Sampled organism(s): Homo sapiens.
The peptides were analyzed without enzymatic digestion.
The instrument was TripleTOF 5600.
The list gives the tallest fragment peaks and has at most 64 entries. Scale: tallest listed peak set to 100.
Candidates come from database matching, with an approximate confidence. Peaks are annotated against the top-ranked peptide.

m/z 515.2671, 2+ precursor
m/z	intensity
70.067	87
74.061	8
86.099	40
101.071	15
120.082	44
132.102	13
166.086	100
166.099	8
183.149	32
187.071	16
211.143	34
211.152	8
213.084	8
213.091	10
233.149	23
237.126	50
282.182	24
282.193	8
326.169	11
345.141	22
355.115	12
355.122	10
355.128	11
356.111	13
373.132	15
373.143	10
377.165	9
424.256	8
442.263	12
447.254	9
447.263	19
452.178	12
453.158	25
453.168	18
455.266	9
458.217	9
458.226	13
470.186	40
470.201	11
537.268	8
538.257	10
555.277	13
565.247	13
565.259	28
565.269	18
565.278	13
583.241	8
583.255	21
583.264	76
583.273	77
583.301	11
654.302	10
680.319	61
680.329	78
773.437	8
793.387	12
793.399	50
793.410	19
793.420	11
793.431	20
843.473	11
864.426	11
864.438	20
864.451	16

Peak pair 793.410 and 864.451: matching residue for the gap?
Gap of 71.041 observed, consistent with residue mass 71.037 for alanine (A).

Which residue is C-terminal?
Phenylalanine, F.

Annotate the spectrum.
y(1) +F = 166.086, y(2) +A = 237.126, y(4) +PL = 447.263, b(3) +QED = 373.132, b(4) +P = 470.186, b(5) +L = 583.273, b(6) +P = 680.329, b(7) +L = 793.410, b(8) +A = 864.451, b(3)-H2O = 355.122, b(3)-NH3 = 356.111, b(4)-H2O = 452.178, b(4)-NH3 = 453.158, b(5)-H2O = 565.259, a(1) = 101.071, a(3) = 345.141, a(5) = 555.277, internal PL-CO = 183.149, internal PL = 211.143, internal PLA = 282.182, internal DPL = 326.169, imm. P = 70.067, imm. L/I = 86.099, imm. F = 120.082

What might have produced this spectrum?
QEDPLPLAF - confident

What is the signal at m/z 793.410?
m/z 793.410 corresponds to b(7), i.e. the first 7 residues (QEDPLPL), charge 1+.

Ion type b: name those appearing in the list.
b3, b4, b5, b6, b7 and b8.

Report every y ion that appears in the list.
y1, y2 and y4.

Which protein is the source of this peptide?
Notchless protein homolog 1 (NLE1, Q9NVX2), residues 54 to 62.